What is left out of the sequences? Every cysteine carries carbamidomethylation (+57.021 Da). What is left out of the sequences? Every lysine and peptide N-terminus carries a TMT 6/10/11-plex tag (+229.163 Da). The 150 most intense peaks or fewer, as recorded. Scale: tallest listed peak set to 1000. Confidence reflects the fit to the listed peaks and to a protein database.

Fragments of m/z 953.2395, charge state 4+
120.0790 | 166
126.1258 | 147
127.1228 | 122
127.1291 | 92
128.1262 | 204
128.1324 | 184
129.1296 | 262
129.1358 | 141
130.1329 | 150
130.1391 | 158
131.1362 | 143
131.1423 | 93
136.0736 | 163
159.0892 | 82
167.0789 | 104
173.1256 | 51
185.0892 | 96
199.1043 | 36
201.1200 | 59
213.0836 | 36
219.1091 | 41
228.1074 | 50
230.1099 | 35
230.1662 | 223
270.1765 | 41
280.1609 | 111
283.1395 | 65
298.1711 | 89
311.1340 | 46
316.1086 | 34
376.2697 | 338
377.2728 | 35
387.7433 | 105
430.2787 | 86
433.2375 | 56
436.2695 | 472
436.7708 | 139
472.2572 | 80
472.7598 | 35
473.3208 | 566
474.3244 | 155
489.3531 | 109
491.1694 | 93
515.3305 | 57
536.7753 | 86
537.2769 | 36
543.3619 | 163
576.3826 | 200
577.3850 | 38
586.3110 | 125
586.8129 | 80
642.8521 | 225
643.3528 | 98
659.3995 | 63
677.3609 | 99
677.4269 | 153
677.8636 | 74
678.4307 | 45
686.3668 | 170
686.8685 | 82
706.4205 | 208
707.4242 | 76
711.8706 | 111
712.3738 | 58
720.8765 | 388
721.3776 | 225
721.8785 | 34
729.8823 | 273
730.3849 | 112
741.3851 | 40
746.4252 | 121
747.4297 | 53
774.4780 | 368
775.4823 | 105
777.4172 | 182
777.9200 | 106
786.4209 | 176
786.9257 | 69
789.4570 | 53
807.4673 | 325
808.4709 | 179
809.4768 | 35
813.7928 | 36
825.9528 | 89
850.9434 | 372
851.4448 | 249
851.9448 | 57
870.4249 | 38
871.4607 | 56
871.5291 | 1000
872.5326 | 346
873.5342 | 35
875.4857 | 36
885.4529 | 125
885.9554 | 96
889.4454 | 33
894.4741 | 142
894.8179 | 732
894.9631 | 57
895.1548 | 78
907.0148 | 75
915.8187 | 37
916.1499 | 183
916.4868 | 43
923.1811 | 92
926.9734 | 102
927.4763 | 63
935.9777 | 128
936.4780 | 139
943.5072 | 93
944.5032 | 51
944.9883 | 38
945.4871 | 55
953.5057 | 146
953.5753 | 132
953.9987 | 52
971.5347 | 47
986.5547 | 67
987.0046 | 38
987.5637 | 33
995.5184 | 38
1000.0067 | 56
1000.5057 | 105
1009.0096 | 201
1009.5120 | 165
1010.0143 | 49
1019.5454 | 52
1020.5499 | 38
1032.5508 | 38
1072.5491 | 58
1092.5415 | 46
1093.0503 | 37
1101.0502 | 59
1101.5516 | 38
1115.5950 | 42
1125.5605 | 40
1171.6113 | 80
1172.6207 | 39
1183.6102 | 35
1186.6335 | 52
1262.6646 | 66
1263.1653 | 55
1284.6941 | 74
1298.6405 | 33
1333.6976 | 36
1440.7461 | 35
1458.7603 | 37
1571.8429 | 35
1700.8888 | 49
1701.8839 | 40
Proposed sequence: LRPTMDEVLSSLESTQPSLYFAEDPPTSLK
Confidence: almost certain
Could also be: n/a
Modified residues: only the fixed ones; Formula: C164[13C]8H275N37[15N]2O55S; Protein: Interleukin-1 receptor-associated kinase 3 (Irak3, Q8K4B2); Residues: 445-474; Taxon: Mus musculus; Observed mass: 3808.929 Da
Peak annotations:
ion	m/z
y6	871.5291
y6 2+	436.2695
b11-H2O 2+	720.8765
b13 2+	850.9434
y5	774.4780
y6 isotope	872.5326
y1	376.2697
b11 2+	729.8823
tag reporter	129.1296
b13 2+ isotope	851.4448
b11-H2O 2+ isotope	721.3776
b9 2+	642.8521
intact tag	230.1662
tag reporter	128.1262
b16 2+	1009.0096
y3	576.3826
tag reporter	128.1324
b12-H2O 2+	777.4172
b12 2+	786.4209
b10 2+	686.3668
immonium F	120.0790
b16 2+ isotope	1009.5120
immonium Y	136.0736
tag reporter	130.1391
y4	677.4269
tag reporter	130.1329
tag reporter	126.1258
tag reporter	131.1362
tag reporter	129.1358
y6 2+ isotope	436.7708
b15-H2O 2+ isotope	936.4780
b15-H2O 2+	935.9777
b8 2+	586.3110
b14-H2O 2+	885.4529
tag reporter	127.1228
b11 2+ isotope	730.3849
PSL-H2O internal	280.1609
y2	489.3531
b12-H2O 2+ isotope	777.9200
y5 2+	387.7433
b16-NH3 2+	1000.5057
y5 isotope	775.4823
PS-H2O internal	167.0789
b10-H2O 2+	677.3609
b9 2+ isotope	643.3528
PS internal	185.0892
b14-H2O 2+ isotope	885.9554
tag reporter	131.1423
b6	943.5072
tag reporter	127.1291
PSL internal	298.1711
b7 2+	536.7753
b10 2+ isotope	686.8685
b8	1171.6113
b8 2+ isotope	586.8129
b6 2+	472.2572
b9	1284.6941
b10-H2O 2+ isotope	677.8636
b12 2+ isotope	786.9257
y7	986.5547
YF-CO internal	283.1395
LS internal	201.1200
b18 2+	1101.0502
b7	1072.5491
b13 2+ 2nd isotope	851.9448
b16-H2O 2+	1000.0067
b15 2+ isotope	945.4871
y9	1186.6335
LS-CO internal	173.1256
b6 isotope	944.5032
b13	1700.8888
b16 2+ 2nd isotope	1010.0143
YF internal	311.1340
b18-NH3 2+	1092.5415
y4 isotope	678.4307
y8	1115.5950
FA internal	219.1091
b13 isotope	1701.8839
b8 isotope	1172.6207
y3 isotope	577.3850
b15 2+	944.9883
b18 2+ isotope	1101.5516
b11	1458.7603
b18-NH3 2+ isotope	1093.0503
PT internal	199.1043
DP internal	213.0836
y10	1333.6976
b7 2+ isotope	537.2769
TQ internal	230.1099
b6 2+ isotope	472.7598
y1 isotope	377.2728
b12	1571.8429
y6 2nd isotope	873.5342
b11-H2O	1440.7461
AED internal	316.1086
b11-H2O 2+ 2nd isotope	721.8785
y7 isotope	987.5637

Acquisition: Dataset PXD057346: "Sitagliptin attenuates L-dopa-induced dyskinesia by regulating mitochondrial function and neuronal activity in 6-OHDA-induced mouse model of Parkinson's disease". The sample was taken from Mus musculus. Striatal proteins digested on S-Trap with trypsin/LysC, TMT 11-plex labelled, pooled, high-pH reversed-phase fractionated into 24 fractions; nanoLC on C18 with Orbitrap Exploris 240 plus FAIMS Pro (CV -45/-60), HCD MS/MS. Conditions of this sample: run type: fraction series; material: striatum; mixed conditions: vehicle + L-dopa and sitagliptin + L-dopa; fraction: fraction 11. Protease used: trypsin. Acquired on Orbitrap Exploris 240 with HCD.